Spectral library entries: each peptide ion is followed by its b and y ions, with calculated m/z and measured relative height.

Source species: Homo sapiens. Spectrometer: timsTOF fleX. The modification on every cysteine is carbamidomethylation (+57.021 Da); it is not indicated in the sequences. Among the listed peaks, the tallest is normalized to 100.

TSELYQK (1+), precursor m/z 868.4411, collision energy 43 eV
275.17	86	y2
318.13	51	b3
431.21	100	b4
438.23	51	y3
594.28	67	b5
680.36	38	y5
722.34	78	b6

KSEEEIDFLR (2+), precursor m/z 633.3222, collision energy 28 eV
435.27	42	y3
474.22	48	b4
550.30	50	y4
603.26	39	b5
663.38	75	y5
792.43	100	y6
831.37	32	b7
921.47	54	y7
1050.51	66	y8
1137.54	47	y9

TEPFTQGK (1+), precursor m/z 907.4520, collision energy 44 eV
332.19	40	y3
433.24	14	y4
576.27	54	b5
677.36	100	y6
761.35	36	b7

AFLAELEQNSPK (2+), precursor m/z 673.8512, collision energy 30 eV
219.11	67	b2
331.20	75	y3
332.20	81	b3
403.23	45	b4
445.24	58	y4
532.28	64	b5
573.30	31	y5
645.36	42	b6
702.34	74	y6
815.43	100	y7
902.46	67	b8
944.47	68	y8
1015.51	79	y9
1016.50	48	b9
1103.54	35	b10
1128.59	28	y10

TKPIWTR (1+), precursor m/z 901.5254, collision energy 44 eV
230.15	56	b2
462.25	100	y3
626.37	62	b5
727.41	41	b6
800.48	66	y6

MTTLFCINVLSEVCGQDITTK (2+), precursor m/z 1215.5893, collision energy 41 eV
349.21	92	y3
594.30	98	b5
922.43	100	y8
1080.52	65	b9
1237.57	92	y11
1350.66	98	y12

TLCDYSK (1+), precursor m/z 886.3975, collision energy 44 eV
397.21	83	y3
490.20	85	b4
512.24	100	y4
653.26	27	b5
672.27	56	y5
740.29	74	b6
785.35	66	y6

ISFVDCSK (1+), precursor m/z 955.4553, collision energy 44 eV
394.18	94	y3
509.20	76	y4
608.27	65	y5
722.32	16	b6
755.34	100	y6
842.37	60	y7